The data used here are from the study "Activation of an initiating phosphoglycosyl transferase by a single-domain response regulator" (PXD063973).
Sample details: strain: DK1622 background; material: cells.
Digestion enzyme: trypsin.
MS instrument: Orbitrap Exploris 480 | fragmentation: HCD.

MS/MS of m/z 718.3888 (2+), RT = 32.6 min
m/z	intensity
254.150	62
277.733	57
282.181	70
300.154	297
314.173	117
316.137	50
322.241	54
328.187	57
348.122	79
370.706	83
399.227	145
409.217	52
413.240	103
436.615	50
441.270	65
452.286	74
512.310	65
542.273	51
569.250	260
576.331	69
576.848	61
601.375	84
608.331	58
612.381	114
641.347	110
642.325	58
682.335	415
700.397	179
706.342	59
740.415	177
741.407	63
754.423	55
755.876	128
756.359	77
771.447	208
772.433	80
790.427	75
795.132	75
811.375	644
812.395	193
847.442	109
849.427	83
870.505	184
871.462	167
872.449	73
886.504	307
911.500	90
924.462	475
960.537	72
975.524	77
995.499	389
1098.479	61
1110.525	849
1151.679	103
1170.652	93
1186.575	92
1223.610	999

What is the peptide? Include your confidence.
LVIDALELC[Carbamidomethyl]YAR
Reliability: good, 90%

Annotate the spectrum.
m/z 300.15: internal-IDA
m/z 314.17: internal-ALE
m/z 328.19: internal-VID
m/z 399.23: internal-VIDA
m/z 409.22: y3
m/z 413.24: internal-IDAL
m/z 441.27: b4
m/z 512.31: b5
m/z 569.25: y4
m/z 682.34: y5
m/z 811.38: y6
m/z 924.46: y7
m/z 995.50: y8
m/z 1110.53: y9
m/z 1223.61: y10

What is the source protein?
HTH OST-type domain-containing protein (MXAN_0030, Q1DGB0), residues 89 to 100.

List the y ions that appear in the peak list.
y3, y4, y5, y6, y7, y8, y9 and y10.

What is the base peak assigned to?
The ion at m/z 1223.610 is y10, corresponding to the last 10 residues (IDALELCYAR), charge 1+.

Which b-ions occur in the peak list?
b4 and b5.